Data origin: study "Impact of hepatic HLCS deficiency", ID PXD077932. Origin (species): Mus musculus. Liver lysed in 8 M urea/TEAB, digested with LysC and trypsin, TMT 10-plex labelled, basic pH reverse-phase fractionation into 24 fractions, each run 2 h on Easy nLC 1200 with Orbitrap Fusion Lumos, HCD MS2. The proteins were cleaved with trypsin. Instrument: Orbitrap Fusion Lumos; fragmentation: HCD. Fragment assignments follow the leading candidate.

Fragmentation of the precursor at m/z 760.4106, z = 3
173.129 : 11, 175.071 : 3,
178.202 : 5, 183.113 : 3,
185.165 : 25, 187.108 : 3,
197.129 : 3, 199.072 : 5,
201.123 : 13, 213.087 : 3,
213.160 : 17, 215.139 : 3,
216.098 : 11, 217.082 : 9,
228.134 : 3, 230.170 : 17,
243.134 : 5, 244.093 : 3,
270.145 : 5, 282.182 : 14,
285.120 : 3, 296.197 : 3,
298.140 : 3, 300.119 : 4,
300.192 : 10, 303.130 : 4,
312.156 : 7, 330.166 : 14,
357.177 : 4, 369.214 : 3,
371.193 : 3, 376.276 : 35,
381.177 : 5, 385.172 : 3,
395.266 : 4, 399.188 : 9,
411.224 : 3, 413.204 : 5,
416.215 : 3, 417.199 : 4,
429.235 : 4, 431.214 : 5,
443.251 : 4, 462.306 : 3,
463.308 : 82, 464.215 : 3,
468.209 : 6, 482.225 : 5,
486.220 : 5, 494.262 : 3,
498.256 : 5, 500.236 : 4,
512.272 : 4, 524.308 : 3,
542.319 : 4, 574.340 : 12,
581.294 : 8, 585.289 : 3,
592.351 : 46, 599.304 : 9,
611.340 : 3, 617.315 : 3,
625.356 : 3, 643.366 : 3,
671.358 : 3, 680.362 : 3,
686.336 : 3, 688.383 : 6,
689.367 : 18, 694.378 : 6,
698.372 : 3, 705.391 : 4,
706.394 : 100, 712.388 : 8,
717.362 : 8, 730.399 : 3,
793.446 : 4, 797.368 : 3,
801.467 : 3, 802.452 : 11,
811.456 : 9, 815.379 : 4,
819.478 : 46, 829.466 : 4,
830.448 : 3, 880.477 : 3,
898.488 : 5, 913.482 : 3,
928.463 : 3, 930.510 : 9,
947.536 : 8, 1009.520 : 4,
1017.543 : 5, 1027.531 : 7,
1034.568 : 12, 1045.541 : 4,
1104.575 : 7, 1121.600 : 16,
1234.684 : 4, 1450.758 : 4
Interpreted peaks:
y1+: 376.276
y2+: 463.308
y3+: 592.351
y4+: 706.394
y5+: 819.478
y6+: 947.536
y7+: 1034.568
y8+: 1121.600
y9+: 1234.684
y11+: 1450.758
b2+: 213.160
b3+: 300.192
b5+: 542.319
b6+: 643.366
b7+: 730.399
b8+: 829.466
b10+: 1045.541
y3-H2O+: 574.340
y4-H2O+: 688.383
y4-NH3+: 689.367
y5-H2O+: 801.467
y5-NH3+: 802.452
y6-NH3+: 930.510
y7-NH3+: 1017.543
y8-NH3+: 1104.575
b3-H2O+: 282.182
b4-H2O+: 395.266
b5-H2O+: 524.308
b6-H2O+: 625.356
b7-H2O+: 712.388
b8-H2O+: 811.456
b9-H2O+: 898.488
b10-H2O+: 1027.531
a2+: 185.165
internal-LS-CO: 173.129
internal-SS: 175.071
internal-LS-H2O: 183.113
internal-SV: 187.108
internal-SE-H2O: 199.072
internal-LS: 201.123
internal-LE-CO: 215.139
internal-SQ: 216.098
internal-SE: 217.082
internal-LN: 228.134
internal-LE: 243.134
internal-NE: 244.093
internal-SSQ-H2O: 285.120
internal-SSQ: 303.130
internal-SLE-H2O: 312.156
internal-SLE: 330.166
internal-LNE: 357.177
internal-LSSQ: 416.215
internal-ETSV: 417.199
internal-VSEL: 429.235
internal-SLET: 431.214
internal-LSLE: 443.251
intact tag: 230.170
Assignment: VLSLETSVSELSSQLNESK(+229.16) (prob. 0.99)
Mods: a TMT 6/10/11-plex tag on K19
Formula: C94[13C]4H168N23[15N]O37
Calculated monoisotopic mass: 2278.2107 Da
Precursor error: -0.3 ppm
Matched intensity: 80%
Backbone bonds with an ion: 15 of 18
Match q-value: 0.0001
Protein match: Early endosome antigen 1 (Eea1, Q8BL66)
Protein's organism: Mus musculus